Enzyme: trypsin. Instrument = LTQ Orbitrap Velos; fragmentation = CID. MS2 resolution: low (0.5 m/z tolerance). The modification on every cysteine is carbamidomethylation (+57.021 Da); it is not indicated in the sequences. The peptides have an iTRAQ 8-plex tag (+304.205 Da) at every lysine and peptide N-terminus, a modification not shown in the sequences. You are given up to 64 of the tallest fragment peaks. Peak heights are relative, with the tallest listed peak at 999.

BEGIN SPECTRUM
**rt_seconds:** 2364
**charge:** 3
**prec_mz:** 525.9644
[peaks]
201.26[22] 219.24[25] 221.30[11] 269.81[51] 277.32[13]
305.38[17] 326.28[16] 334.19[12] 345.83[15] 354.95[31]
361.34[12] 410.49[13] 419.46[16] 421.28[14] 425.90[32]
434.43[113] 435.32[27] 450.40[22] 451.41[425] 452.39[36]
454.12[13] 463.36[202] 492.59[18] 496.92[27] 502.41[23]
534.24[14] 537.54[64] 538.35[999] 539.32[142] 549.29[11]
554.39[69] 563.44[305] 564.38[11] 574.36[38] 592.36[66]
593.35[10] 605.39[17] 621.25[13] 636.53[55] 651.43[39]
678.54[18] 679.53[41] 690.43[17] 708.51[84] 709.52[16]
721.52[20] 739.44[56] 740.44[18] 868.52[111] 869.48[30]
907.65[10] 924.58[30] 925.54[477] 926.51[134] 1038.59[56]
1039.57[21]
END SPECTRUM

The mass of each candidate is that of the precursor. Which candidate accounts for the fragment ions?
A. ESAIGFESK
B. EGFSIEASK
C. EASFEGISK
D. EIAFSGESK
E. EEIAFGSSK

EASFEGISK, labeled C. How many b and y ions match? 8 for A, 7 for B, 15 for C, 6 for D and 7 for E.

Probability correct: 99%
What each peak is: 451.41 (y1); 538.35 (y2); 269.81 (y2(2+)); 651.43 (y3); 708.51 (y4); 354.95 (y4(2+)); 592.36 (b3); 739.44 (b4); 868.52 (b5); 925.54 (b6); 463.36 (b6(2+)); 1038.59 (b7); 563.44 (b8(2+)); 574.36 (b3-H2O); 425.90 (b5-H2O(2+)); 554.39 (b8-H2O(2+)); 434.43 (b1 or y1-NH3); 452.39 (y1 M+1); 539.32 (y2 M+1); 593.35 (b3 M+1); 709.52 (y4 M+1); 740.44 (b4 M+1); 869.48 (b5 M+1); 926.51 (b6 M+1); 1039.57 (b7 M+1)